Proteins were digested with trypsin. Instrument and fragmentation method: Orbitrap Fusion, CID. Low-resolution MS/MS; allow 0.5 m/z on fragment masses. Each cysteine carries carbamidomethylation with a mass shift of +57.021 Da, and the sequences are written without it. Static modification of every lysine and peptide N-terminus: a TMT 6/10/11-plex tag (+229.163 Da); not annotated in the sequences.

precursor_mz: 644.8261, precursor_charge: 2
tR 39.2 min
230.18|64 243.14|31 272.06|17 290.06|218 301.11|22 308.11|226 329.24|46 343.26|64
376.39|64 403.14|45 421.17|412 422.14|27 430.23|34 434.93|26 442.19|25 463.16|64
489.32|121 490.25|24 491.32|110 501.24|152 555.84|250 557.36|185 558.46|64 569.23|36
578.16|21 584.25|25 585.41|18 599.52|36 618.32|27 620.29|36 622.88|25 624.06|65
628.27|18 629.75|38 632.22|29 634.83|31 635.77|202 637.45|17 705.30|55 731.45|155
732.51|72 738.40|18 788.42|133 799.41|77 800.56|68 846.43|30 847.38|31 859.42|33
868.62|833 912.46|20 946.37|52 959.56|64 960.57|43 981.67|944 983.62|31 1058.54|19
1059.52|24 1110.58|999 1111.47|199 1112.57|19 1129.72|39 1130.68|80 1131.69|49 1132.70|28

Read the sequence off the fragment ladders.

With m/z 644.8261 and charge 2+, the precursor has a neutral mass of 1287.638 Da.

The y ladder begins at 19.018 (water plus a proton) and is read from the C-terminus:
y2 308.11: +289.09 = a gap (could be C(+57.02) + E, in either order)
y3 421.17: +113.06 = L/I
y4 584.25: +163.08 = Y
y6 788.42: +204.17 = a gap (could be F + G, or G + M(+15.99), in either order)
y7 859.42: +71.00 = A
y8 946.37: +86.95 = S
From the final y ion to the full peptide (MH+): 342.27 = L/I with the terminal +229.16

b ions in order from the N-terminus, measured from a proton (1.007):
b1 343.26: +342.25 = L/I with the terminal +229.16
b2 430.23: +86.97 = S
b3 501.24: +71.01 = A
b5 705.30: +204.06 = a gap (could be F + G, or G + M(+15.99), in either order)
b6 868.62: +163.32 = Y
b7 981.67: +113.05 = L/I
b8 1110.58: +128.91 = E
Gap from the last b ion to MH+ - H2O: 160.05 = C(+57.02)

Together the steps give LSA<gap 204.06>YLEC, with each open stretch written as its mass. L stands for leucine or isoleucine, which have the same mass.

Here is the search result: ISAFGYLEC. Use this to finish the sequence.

- FG: calculated 204.090, observed 204.06
The peptide's calculated mass is 1287.637 Da.

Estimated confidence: 0.99
What each peak is:
- y2-H2O, 290.06
- y2, 308.11
- b1, 343.26
- y3-H2O, 403.14
- y3, 421.17
- y3 iso1, 422.14
- b2, 430.23
- b3, 501.24
- y4, 584.25
- precursor-H2O(2+), 635.77
- b5, 705.30
- y6, 788.42
- y7, 859.42
- b6, 868.62
- y8, 946.37
- b7, 981.67
- b8, 1110.58
- b8 iso1, 1111.47